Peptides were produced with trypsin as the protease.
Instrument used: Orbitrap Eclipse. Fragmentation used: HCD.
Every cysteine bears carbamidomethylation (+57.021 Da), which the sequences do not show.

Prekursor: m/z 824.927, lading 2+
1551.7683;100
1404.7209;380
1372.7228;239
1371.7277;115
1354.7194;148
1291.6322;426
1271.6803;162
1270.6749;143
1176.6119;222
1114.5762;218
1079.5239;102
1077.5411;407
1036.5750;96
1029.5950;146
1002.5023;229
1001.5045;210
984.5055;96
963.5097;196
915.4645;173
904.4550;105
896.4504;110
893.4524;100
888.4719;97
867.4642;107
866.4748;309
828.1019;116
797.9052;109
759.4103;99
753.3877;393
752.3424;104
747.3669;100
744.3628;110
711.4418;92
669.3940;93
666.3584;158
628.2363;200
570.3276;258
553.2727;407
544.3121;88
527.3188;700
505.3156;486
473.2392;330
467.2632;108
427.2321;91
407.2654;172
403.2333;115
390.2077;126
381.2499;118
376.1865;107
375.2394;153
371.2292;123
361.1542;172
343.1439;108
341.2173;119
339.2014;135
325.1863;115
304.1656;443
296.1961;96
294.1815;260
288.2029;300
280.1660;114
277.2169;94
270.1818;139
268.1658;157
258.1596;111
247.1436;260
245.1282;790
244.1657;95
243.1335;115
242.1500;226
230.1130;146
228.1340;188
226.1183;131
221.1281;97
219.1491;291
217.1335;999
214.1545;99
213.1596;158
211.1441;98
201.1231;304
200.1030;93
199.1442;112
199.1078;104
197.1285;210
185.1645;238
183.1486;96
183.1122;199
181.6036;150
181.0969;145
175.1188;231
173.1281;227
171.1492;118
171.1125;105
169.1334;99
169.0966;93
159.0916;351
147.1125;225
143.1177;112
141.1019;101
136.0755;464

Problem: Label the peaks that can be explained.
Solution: [(217.1335, "a2"), (245.1282, "b2"), (136.0755, "imm Y"), (1291.6322, "y10"), (1077.5411, "y8"), (1404.7209, "y11"), (473.2392, "b4"), (294.1815, "y2"), (570.3276, "y4"), (147.1125, "y1"), (1176.6119, "y9"), (407.2654, "y3"), (376.1865, "internal-FID"), (1079.5239, "b9"), (669.3940, "y5")]

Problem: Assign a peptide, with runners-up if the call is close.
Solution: PFIDVNYMVYLFK (confidence 0.99)

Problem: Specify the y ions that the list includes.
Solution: y1, y2, y3, y4, y5, y8, y9, y10 and y11.

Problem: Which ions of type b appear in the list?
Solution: b2, b4 and b9.

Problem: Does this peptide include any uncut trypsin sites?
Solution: None present.

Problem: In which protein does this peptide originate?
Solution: Glyceraldehyde-3-phosphate dehydrogenase 2 (Gapdh2, P07487), residues 33 to 45; it is shared, with other genes numbering 1.